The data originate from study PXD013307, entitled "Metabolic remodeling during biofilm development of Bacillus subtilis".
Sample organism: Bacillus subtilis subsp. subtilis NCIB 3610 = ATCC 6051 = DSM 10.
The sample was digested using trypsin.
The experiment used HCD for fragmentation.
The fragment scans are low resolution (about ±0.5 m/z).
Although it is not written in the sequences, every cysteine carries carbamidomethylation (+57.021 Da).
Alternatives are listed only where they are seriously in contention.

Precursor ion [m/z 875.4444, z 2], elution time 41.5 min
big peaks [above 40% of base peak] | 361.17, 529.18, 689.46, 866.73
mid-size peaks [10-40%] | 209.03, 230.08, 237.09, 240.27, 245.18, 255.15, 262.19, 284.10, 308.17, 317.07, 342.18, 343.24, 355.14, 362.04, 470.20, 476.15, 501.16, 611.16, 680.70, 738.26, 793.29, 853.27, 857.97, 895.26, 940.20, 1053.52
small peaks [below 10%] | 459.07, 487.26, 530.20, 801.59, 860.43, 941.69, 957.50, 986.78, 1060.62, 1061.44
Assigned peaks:
mz,ion
262.19,y2 +SR
361.17,y3 +V
476.15,y4 +D
793.29,y7 +TSE
1053.52,y9 +LF
611.16,y11++ +PA
689.46,y12++ +R
529.18,b5
957.50,b9
355.14,b4-H2O
230.08,a3
501.16,a5
866.73,precursor-H2O++
362.04,y3 isotope
530.20,b5 isotope
Best hit: GLSDRPALFTSEDVSR
How sure: very high
Modified residues: none; Monoisotopic mass: 1748.8693 Da; Error: +2.8 ppm; Backbone bonds with an ion: 7 of 15; From protein: AB hydrolase superfamily protein YfhM (yfhM, O31581); Organism: Bacillus subtilis; Neutral mass: 1748.874 Da; Cleavage: one end was not made by the enzyme; Residues the ladder does not order: G1-D4, P6-A7, L8-F9, T10-E12, S15-R16